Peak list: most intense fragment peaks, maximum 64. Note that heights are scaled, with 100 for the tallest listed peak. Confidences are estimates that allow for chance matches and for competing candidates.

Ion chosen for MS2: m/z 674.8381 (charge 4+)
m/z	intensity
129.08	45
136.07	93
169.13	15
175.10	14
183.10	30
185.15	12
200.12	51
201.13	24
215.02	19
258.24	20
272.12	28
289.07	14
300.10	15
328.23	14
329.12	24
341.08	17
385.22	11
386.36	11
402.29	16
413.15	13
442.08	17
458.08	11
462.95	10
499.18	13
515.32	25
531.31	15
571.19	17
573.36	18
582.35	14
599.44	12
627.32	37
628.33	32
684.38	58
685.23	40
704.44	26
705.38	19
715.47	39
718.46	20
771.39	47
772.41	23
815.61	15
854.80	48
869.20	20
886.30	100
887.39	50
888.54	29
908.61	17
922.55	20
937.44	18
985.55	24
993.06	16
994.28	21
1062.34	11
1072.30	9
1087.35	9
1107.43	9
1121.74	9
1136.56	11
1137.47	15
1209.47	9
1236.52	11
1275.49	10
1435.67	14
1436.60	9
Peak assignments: 175.10: y1, 272.12: y2, 385.22: y3, 499.18: y4, 627.32: y6, 684.38: y7, 771.39: y8, 985.55: y10, 200.12: b2, 329.12: b3, 442.08: b4, 1136.56: b10, 1435.67: b13, 718.46: b13++, 183.10: b2-NH3, 886.30: b8 or y9, 136.07: imm(Y), 1436.60: b13 13C
Top hit: AQEIAMQNHLPCVYLVDSGGANLPR - 0.99
Modified residues: none
Elemental formula: C116H186N34O36S2
Monoisotopic mass: 2695.3210 Da
Precursor error: +0.8 ppm
Explained intensity: 40%
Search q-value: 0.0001
Stretches of unproven order: A1-Q2, A5-L10, P11-V13, Y14-L15, V16-D17, G20-A21

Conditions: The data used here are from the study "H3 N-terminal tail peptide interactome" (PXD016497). The sample comes from Xenopus laevis. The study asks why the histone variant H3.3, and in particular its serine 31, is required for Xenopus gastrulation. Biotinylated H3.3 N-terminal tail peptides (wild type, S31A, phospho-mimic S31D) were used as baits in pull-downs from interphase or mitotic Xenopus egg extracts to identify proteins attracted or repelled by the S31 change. Experimental condition: material: egg extract; extract: biotinylated H3.3 N-terminal tail peptide pull-down, streptavidin beads. Enzyme: trypsin. Instrument: Orbitrap Fusion, HCD. MS2 resolution: low (0.5 m/z tolerance).